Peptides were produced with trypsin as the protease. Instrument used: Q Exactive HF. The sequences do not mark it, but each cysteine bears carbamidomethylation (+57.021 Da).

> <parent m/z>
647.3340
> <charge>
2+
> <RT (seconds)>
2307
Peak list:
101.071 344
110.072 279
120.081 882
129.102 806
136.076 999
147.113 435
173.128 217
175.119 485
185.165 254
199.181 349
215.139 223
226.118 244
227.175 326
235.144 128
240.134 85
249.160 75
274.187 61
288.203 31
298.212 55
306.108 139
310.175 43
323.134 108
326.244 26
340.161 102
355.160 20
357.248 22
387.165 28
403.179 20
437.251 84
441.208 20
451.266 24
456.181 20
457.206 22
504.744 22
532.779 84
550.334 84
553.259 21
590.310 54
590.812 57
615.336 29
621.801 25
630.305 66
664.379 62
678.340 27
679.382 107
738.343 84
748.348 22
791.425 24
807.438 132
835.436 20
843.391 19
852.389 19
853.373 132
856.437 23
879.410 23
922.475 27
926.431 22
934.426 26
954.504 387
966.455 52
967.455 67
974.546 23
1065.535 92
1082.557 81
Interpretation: NPQFQELYVR, 0.99
PTMs: none
Chemical formula: C59H88N16O17
Theoretical neutral mass: 1292.6513 Da
Precursor error: +1.6 ppm
Explained intensity: 49%
Cleavages seen: 9 of 9
Ions assigned:
175.119	y(1)
274.187	y(2)
437.251	y(3)
550.334	y(4)
679.382	y(5)
807.438	y(6)
954.504	y(7)
1082.557	y(8)
590.310	y(9)^2
340.161	b(3)
1065.535	y(8)-NH3
532.779	y(8)-H2O^2
323.134	b(3)-NH3
226.118	PQ internal
101.071	imm. Q
120.081	imm. F
136.076	imm. Y
590.812	y(9)^2 isotope